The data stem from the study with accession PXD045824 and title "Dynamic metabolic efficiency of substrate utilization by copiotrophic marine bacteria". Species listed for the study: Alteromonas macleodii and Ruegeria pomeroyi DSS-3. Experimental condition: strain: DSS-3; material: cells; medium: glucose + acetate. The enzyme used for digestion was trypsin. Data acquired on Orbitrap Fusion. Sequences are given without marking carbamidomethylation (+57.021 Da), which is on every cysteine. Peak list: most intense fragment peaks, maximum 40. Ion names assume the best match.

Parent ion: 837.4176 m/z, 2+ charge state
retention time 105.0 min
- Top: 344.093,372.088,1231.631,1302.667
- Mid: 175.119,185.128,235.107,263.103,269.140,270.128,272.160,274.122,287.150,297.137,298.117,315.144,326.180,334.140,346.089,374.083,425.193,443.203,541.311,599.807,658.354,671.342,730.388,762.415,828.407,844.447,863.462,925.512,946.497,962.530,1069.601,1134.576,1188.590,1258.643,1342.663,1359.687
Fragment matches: 175.12 y1; 287.15 a2; 297.14 b2-18; 298.12 b2-17; 315.14 b2; 425.19 b3-18; 443.20 b3; 671.34 y12-18^2; 762.42 y6; 828.41 p-18^2; 863.46 y7; 962.53 y8; 1134.58 y10; 1231.63 y11; 1342.66 y12-17; 1359.69 y12
First choice: QWQPGDVTPFELTR (0.99)
Mods: none
Precursor mass error: -0.2 ppm
Intensity explained: 37%
Bond coverage: 7 of 13
From protein: Amino acid deaminase, putative (SPO0428, Q5LWB4)
Residues: 319-332
Protein's organism: Ruegeria pomeroyi
Neutral mass: 1672.821 Da